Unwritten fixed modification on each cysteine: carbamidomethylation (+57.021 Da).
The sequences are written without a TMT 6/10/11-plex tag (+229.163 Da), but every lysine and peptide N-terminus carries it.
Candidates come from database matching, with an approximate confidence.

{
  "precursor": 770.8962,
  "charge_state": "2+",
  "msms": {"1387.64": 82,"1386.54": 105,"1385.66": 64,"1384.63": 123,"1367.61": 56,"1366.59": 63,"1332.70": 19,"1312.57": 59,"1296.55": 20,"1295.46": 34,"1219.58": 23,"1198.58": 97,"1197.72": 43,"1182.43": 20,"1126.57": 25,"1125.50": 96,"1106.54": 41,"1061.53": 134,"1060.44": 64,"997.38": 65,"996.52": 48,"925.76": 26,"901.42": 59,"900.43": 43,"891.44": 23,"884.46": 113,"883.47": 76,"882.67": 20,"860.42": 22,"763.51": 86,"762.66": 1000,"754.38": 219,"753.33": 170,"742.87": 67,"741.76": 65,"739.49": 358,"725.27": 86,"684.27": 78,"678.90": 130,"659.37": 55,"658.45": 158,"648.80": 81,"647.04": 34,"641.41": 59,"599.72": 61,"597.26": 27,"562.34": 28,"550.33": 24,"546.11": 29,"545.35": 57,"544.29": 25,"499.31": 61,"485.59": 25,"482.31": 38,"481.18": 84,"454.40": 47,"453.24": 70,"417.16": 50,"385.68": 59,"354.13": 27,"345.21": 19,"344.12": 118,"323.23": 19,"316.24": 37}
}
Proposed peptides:
1) NHCEILQGNAR (99%)
Modifications: only the fixed ones
Error: -0.0 ppm
Share of listed intensity explained: 46%
Backbone bonds with an ion: 8 of 10
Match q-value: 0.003
From protein: Soluble pyridine nucleotide transhydrogenase (sthA, Q8X727)
Species: Escherichia coli
Measured neutral mass: 1539.778 Da
Fragment annotation: 316.24 a1, 344.12 b1, 417.16 y4, 453.24 a2, 481.18 b2, 545.35 y5, 658.45 y6, 659.37 y6 M+1, 753.33 b4-17 or y7-18, 754.38 y7-17, 762.66 precursor-17^2, 900.43 y8, 996.52 b6, 1060.44 y9, 1106.54 b7-18, 1295.46 b9, 1296.55 b9 M+1, 1366.59 b10, 1367.61 b10 M+1

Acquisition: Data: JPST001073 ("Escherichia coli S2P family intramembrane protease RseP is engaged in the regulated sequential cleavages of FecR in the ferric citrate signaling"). The sample originates from Escherichia coli. Recorded for this sample: strain: K-12 ΔrseA ΔrseP (KK377); material: cells; extract: membrane fraction; medium: L broth with 0.4% glucose, 1 mM IPTG, 1 mM cAMP; time: mid-log phase; method: TMT 6-plex, SPS-MS3, Orbitrap Fusion Lumos, CID ion trap MS2; tmt channels: RseP wild type and RseP(E23Q) mutant, 3 replicates each. Protease: trypsin. Fragment m/z values are accurate only to about 0.5.